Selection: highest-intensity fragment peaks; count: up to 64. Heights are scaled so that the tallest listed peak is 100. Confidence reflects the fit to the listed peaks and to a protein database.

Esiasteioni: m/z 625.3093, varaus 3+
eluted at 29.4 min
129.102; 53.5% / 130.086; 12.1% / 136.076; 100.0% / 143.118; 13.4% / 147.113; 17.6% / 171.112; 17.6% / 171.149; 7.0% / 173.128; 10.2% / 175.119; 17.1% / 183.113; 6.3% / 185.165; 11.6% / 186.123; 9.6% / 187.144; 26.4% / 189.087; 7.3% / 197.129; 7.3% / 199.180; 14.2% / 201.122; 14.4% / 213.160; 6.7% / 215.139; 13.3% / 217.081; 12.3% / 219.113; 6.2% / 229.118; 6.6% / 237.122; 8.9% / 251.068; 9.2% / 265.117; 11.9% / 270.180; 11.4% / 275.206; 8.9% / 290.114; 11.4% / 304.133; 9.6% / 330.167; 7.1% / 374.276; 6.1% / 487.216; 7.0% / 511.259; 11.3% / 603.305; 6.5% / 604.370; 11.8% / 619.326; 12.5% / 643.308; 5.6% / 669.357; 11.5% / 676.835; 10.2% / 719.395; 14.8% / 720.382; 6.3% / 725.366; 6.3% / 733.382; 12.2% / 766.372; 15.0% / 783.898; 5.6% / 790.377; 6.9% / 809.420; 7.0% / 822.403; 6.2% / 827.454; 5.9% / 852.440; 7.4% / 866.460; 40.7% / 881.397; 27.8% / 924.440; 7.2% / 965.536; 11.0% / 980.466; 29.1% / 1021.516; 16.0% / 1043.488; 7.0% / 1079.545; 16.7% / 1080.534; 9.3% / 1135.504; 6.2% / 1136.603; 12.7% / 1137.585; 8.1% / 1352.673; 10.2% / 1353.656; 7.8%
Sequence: GSYTLDTGNVFDTEVKK, very strong
Mods: none
Molecular formula: C82H128N20O30
Theoretical neutral mass: 1872.9105 Da
Mass error: -2.4 ppm
Order taken from the database: G1-Y3, G8-N9, T13-E14
Fragment assignments: {"147.113": "y1+", "275.206": "y2+", "374.276": "y3+", "604.370": "y5+", "719.395": "y6+", "866.460": "y7+", "965.536": "y8+", "1136.603": "y10+", "619.326": "y11++", "1352.673": "y12+", "676.835": "y12++", "733.382": "y13++", "783.898": "y14++", "129.102": "y1-H2O+", "130.086": "y1-NH3+", "290.114": "b3-H2O+", "330.167": "internal TLD", "136.076": "immonium Y"}

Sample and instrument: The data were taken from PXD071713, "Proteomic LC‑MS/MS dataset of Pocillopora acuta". The sample analysed here came from Pocillopora acuta. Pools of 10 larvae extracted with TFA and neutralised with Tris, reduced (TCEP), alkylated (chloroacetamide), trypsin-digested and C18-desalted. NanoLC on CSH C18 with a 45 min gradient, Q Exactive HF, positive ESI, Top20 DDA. Sample conditions: material: whole larvae (pool of 10); time: stage 4 settler. Enzymatic digestion was performed using trypsin. Data were collected with HCD fragmentation on Q Exactive HF.